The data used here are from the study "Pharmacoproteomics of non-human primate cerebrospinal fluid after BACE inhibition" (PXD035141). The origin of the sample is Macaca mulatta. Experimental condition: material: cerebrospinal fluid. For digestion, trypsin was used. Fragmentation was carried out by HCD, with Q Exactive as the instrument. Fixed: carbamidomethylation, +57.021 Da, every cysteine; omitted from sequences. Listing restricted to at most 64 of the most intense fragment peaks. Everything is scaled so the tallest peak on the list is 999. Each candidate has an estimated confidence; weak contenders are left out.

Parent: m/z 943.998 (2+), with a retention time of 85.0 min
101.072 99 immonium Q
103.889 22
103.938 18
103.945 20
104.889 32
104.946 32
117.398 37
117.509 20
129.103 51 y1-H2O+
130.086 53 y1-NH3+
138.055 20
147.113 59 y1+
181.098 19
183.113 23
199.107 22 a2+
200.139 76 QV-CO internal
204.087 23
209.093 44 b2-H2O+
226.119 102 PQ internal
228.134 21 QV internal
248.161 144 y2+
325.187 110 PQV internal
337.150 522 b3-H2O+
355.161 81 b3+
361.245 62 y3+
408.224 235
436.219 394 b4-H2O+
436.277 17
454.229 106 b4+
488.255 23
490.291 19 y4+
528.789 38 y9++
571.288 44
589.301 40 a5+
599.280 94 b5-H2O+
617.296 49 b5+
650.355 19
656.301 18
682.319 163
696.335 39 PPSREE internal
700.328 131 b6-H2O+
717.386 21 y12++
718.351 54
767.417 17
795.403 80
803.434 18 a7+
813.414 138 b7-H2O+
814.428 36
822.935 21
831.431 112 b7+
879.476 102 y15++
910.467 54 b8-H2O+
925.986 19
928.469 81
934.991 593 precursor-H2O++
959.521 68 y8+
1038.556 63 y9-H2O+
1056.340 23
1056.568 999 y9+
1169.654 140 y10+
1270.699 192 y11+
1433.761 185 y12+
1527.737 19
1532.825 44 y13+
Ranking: {"EPQVYTLPPSREELTK": "99%"}
Formula: C84H135N21O28 | Calculated monoisotopic mass: 1885.9785 Da | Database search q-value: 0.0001 | Measured neutral mass: 1885.981 Da